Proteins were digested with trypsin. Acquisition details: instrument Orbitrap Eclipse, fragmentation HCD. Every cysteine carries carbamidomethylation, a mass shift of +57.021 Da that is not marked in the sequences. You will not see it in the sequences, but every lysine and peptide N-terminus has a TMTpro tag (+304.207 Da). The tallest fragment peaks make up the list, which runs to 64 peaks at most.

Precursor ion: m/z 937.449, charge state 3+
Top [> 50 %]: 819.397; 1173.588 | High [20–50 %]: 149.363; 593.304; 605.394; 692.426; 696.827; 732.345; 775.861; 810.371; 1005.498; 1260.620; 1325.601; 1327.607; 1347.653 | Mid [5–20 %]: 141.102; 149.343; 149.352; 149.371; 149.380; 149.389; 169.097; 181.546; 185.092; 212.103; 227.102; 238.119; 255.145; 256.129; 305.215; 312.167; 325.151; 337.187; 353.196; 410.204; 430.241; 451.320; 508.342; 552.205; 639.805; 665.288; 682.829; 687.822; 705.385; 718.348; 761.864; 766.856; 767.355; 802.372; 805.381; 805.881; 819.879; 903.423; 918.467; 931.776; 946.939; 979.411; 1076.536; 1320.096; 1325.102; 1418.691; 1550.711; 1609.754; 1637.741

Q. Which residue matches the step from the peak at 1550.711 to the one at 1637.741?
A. The peaks are 87.030 apart, matching serine (S) with residue mass 87.032.

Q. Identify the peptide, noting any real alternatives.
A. ERDWENGSNASSPASVPEYTGPR
P(correct): 0.99

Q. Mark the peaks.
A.
430.241 y4
593.304 y5 +Y
819.397 y7 +PE
410.204 y7^2+
918.467 y8 +V
1005.498 y9 +S
1076.536 y10 +A
1173.588 y11 +P
1260.620 y12 +S
1347.653 y13 +S
1418.691 y14 +A
705.385 b3 +ERD
353.196 b3^2+
639.805 b8^2+
696.827 b9^2+ +N
732.345 b10^2+ +A
1550.711 b11 +S
775.861 b11^2+
1637.741 b12 +S
903.423 b14^2+ +PA
946.939 b15^2+ +S
255.145 y2-NH3
312.167 y3-NH3
802.372 y7-NH3
687.822 b9-H2O^2+
1609.754 a12
931.776 precursor-NH3^3+
141.102 internal PA-CO
169.097 internal PA
185.092 internal SP
227.102 internal PE
238.119 internal SPA-H2O
256.129 internal SPA
305.215 tag ion

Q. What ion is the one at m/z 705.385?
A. The annotation at m/z 705.385 is b3, which stands for the first 3 residues (ERD), charge 1+.

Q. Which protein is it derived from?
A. Calmodulin-regulated spectrin-associated protein 3 (Camsap3, Q80VC9), residues 1092 to 1114.

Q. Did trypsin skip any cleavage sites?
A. 1 left uncut: after R2.